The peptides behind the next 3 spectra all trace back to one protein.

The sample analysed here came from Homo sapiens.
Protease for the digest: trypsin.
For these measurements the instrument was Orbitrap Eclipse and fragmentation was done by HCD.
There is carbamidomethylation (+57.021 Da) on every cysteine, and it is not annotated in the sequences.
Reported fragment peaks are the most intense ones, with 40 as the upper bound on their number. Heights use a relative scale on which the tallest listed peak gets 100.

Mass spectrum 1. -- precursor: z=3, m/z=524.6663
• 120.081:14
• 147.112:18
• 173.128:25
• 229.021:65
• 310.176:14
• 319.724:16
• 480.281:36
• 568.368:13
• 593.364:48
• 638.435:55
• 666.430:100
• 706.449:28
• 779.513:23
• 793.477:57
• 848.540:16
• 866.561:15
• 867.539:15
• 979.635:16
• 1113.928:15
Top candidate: LIRPSVISIIGLYK (confidence 99%)
Peaks accounted for: 147.11: y1, 310.18: y2, 480.28: y4, 593.36: y5, 706.45: y6, 793.48: y7, 666.43: b6, 779.51: b7, 979.64: b9, 848.54: b8-H2O, 638.44: a6

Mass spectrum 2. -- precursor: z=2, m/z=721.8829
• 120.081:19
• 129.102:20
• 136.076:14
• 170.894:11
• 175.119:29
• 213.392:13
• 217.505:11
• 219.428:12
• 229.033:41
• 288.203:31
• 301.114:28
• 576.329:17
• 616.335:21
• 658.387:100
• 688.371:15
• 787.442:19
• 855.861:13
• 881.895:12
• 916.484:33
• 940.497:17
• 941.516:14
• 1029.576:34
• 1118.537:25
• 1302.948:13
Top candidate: GDQILEVNSVNVR (confidence 99%)
Peaks accounted for: 175.12: y1, 688.37: y6, 787.44: y7, 916.48: y8, 1029.58: y9, 301.11: b3

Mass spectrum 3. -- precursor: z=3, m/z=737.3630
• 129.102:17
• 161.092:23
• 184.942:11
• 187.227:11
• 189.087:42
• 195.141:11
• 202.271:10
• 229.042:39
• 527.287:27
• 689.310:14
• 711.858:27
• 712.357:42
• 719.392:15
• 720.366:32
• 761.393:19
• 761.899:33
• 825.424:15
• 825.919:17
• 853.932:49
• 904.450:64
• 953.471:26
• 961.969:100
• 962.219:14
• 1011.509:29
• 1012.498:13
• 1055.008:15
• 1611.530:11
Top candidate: TSVDTGQVSRPENPSQPASPR (confidence 99%)
Peaks accounted for: 527.29: y5, 953.47: y9, 711.86: y13(2+), 761.39: y14(2+), 825.42: y15(2+), 853.93: y16(2+), 904.45: y17(2+), 961.97: y18(2+), 1011.51: y19(2+), 1055.01: y20(2+), 189.09: b2, 689.31: b7, 161.09: a2, 712.36: y13(2+) isotope, 761.90: y14(2+) isotope, 825.92: y15(2+) isotope

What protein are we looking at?
PDZ domain-containing protein 2 (PDZD2, O15018).